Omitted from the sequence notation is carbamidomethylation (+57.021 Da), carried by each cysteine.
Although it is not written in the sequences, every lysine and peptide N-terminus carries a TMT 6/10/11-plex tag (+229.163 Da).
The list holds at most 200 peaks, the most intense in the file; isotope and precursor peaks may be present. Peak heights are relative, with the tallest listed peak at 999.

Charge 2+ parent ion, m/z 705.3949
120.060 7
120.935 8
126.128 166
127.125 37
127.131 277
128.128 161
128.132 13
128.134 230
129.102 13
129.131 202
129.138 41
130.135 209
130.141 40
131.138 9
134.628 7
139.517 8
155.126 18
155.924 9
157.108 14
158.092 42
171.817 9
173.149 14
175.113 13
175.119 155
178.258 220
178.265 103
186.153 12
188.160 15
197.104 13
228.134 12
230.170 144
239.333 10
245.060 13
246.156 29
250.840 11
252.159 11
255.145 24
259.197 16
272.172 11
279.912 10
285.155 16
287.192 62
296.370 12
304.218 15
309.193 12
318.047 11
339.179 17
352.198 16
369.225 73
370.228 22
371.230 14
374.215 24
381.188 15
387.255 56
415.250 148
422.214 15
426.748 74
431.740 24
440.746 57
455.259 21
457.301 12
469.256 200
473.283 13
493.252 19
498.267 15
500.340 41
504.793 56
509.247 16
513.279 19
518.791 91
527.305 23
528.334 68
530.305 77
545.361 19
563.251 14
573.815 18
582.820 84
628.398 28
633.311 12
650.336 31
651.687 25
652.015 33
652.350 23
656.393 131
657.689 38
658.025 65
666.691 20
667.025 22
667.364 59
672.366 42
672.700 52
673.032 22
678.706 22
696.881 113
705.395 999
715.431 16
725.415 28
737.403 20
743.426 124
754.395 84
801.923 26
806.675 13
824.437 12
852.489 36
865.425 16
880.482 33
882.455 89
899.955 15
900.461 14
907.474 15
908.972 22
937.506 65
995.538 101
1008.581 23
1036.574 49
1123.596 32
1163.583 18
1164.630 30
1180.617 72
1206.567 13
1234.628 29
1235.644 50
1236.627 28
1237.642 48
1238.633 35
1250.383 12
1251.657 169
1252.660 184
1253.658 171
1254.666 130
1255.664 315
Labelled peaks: 175.119 is y1 +R, 246.156 is y2 +A, 374.215 is y3 +Q, 473.283 is y4 +V, 530.305 is y5 +G, 667.364 is y6 +H, 754.395 is y7 +S, 882.455 is y8 +Q, 995.538 is y9 +L, 1123.596 is y10 +Q, 287.192 is b1 +G, 415.250 is b2 +Q, 528.334 is b3 +L, 656.393 is b4 +Q, 743.426 is b5 +S, 880.482 is b6 +H, 440.746 is b6++, 937.506 is b7 +G, 469.256 is b7++, 1036.574 is b8 +V, 518.791 is b8++, 1164.630 is b9 +Q, 582.820 is b9++, 157.108 is y1-H2O, 158.092 is y1-NH3, 513.279 is y5-NH3, 650.336 is y6-NH3, 865.425 is y8-NH3, 725.415 is b5-H2O, 431.740 is b6-H2O++, 573.815 is b9-H2O++, 259.197 is a1, 387.255 is a2, 500.340 is a3, 628.398 is a4, 715.431 is a5, 852.489 is a6, 1008.581 is a8, 696.881 is prec-NH3++, 705.395 is prec++, 228.134 is VQ internal, 285.155 is GVQ internal, 381.188 is SHGV internal, 422.214 is HGVQ internal, 230.170 is intact tag, 126.128 is reporter ion, 127.125 is reporter ion, 127.131 is reporter ion, 128.128 is reporter ion, 128.132 is reporter ion, 128.134 is reporter ion, 129.131 is reporter ion, 129.138 is reporter ion, 130.135 is reporter ion, 130.141 is reporter ion, 131.138 is reporter ion
What it could be:
  GQLQSHGVQAR: 0.99
Formula: C56[13C]4H101N20[15N]O18 | Error: +1.0 ppm | Intensity explained: 64% | Bonds covered: 10 of 10 | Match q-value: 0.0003 | Precursor neutral mass: 1408.775 Da

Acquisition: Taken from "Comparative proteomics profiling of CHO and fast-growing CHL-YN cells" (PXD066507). Species sampled: Cricetulus griseus. The sample: tmt channels: CHO-K1-IgG cells, CHL-YN-IgG cells, lung tissue (triplicates); fraction: 23. The protease used was trypsin. These are HCD spectra acquired on Orbitrap Fusion Lumos.